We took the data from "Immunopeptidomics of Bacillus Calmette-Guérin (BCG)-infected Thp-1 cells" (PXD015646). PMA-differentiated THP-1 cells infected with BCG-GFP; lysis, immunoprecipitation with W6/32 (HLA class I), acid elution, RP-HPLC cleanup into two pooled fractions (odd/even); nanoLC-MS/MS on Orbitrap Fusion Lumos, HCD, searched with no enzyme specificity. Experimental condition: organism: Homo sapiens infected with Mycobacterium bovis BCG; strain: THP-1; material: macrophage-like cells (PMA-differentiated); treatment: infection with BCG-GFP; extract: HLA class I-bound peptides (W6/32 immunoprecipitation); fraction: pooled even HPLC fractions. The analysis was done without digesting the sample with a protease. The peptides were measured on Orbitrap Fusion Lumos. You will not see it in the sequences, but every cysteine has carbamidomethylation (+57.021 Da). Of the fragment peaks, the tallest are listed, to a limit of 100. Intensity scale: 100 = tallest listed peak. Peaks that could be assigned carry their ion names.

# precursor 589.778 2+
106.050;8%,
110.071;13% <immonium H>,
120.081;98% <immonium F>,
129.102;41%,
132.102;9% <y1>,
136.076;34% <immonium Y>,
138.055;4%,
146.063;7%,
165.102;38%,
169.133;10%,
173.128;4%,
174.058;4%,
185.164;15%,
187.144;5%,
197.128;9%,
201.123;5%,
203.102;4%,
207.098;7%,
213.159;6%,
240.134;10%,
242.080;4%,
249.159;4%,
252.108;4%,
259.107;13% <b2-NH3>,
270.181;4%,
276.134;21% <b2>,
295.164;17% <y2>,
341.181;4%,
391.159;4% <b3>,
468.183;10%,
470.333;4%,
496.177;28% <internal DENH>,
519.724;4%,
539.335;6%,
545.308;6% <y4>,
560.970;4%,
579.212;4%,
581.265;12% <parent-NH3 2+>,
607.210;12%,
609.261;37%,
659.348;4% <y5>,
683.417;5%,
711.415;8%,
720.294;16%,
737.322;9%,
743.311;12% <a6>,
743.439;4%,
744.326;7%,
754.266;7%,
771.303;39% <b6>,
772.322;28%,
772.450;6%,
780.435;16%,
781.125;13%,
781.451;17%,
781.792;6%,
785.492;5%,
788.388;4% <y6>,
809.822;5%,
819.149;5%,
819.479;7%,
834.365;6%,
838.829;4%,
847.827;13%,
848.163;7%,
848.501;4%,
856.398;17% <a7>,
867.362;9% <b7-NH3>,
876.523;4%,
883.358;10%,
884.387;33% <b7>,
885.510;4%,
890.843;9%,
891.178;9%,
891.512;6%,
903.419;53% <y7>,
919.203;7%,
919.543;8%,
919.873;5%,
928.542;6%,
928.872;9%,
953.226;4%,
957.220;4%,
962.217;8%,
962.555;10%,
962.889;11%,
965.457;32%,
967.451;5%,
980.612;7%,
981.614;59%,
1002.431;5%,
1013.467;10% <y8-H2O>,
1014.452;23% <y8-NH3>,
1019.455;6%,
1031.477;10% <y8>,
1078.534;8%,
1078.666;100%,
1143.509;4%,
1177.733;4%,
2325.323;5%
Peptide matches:
1. FQDENHLYL [firm]
Modifications: none
Calculated mass: 1177.5404 Da
Intensity explained: 37%
Backbone bonds with an ion: 8 of 8
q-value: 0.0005
Source protein: Serine/threonine-protein kinase MRCK beta (CDC42BPB, Q9Y5S2)